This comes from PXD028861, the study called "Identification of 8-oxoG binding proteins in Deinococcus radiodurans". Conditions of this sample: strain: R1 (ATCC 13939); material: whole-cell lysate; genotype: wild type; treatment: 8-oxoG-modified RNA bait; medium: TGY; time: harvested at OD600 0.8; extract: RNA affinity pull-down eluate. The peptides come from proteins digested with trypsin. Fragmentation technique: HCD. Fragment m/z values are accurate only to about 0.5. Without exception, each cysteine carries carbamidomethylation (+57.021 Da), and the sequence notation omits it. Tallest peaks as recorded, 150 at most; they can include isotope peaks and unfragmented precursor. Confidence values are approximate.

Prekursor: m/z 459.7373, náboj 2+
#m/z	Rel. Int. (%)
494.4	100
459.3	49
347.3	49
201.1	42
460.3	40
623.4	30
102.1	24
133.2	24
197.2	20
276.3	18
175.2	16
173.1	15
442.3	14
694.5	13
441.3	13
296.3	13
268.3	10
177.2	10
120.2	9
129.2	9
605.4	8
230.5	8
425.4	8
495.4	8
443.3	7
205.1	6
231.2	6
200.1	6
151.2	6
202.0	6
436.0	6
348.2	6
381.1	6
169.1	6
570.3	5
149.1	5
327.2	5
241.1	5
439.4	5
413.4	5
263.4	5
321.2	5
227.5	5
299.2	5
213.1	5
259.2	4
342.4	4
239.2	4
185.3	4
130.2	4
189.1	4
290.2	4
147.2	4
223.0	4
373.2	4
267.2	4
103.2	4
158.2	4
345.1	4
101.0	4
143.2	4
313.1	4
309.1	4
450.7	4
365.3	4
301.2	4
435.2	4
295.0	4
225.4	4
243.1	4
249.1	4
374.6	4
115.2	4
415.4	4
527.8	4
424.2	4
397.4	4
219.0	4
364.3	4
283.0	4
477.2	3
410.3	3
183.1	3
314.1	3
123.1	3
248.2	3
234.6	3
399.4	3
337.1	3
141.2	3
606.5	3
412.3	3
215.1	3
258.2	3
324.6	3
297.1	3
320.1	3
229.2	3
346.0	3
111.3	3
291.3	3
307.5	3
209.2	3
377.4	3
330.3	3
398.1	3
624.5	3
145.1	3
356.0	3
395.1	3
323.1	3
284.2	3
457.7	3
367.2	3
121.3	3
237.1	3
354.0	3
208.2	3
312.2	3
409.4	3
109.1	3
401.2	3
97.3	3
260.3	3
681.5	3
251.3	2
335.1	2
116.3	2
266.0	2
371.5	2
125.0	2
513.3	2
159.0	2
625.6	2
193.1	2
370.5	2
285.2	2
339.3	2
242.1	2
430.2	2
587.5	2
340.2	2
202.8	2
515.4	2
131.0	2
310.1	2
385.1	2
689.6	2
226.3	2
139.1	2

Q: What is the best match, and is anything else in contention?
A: [Gln->pyro-Glu]-QIAEFATR (prob. 99%)

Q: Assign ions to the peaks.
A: 175.2 [y1] | 276.3 [y2] | 347.3 [y3] | 494.4 [y4] | 623.4 [y5] | 694.5 [y6] | 296.3 [b3] | 605.4 [y5-18] | 208.2 [b2-17] | 197.2 [a2] | 268.3 [a3] | 120.2 [F immonium] | 495.4 [y4 M+1] | 606.5 [y5-18 M+1] | 624.5 [y5 M+1]